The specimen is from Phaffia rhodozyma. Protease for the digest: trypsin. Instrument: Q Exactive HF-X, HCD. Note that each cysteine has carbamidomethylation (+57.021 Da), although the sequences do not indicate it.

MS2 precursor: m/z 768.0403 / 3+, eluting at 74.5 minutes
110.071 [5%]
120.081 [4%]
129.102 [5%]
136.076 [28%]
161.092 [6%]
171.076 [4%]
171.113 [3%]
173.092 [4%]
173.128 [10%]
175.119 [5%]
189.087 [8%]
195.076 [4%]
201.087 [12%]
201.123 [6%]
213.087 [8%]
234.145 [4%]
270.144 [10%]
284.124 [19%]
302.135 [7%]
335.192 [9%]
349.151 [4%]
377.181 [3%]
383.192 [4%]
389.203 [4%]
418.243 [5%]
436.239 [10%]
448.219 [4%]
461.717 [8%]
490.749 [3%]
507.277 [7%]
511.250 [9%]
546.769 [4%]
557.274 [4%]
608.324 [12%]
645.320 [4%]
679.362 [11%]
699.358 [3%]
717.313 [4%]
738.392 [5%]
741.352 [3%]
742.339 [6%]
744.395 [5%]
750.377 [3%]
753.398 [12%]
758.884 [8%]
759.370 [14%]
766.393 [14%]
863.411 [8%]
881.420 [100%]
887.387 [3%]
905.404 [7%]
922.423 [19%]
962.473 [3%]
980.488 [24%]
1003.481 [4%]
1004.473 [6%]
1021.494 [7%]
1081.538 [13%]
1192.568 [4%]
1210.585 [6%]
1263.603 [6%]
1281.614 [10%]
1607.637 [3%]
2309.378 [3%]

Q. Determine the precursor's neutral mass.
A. 2301.099 Da, found by subtracting 1.00728 from the m/z and multiplying the difference by 3.

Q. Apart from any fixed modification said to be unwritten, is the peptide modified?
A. Yes, as follows: deamidation on N15.

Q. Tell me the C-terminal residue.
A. K (lysine).

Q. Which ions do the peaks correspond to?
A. 129.102 y1-H2O, 136.076 imm Y, 161.092 a2, 171.076 b2-H2O, 171.113 internal VA, 173.092 internal AT, 173.128 internal VT-CO, 189.087 b2, 201.087 internal AE, 201.123 internal VT, 234.145 y2, 270.144 b3-H2O, 284.124 internal AET-H2O, 302.135 internal AET, 335.192 y3, 349.151 internal ANY, 377.181 internal NYV, 389.203 b4, 436.239 y4, 448.219 internal ANYV, 490.749 y10(2+), 507.277 y5, 608.324 y6, 645.320 b7, 679.362 y7, 741.352 b8-H2O, 742.339 b8-NH3, 759.370 b8, 766.393 y8, 863.411 y9-H2O, 881.420 y9, 905.404 b9-NH3, 922.423 b9, 962.473 y10-H2O, 980.488 y10, 1003.481 b10-H2O, 1004.473 b10-NH3, 1021.494 b10, 1081.538 y11, 1192.568 y12-H2O, 1210.585 y12, 1263.603 y13-H2O, 1281.614 y13

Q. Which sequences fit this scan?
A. TSVTNAANYVAETVN[+0.9840]SATATTSK
Probability correct: 99%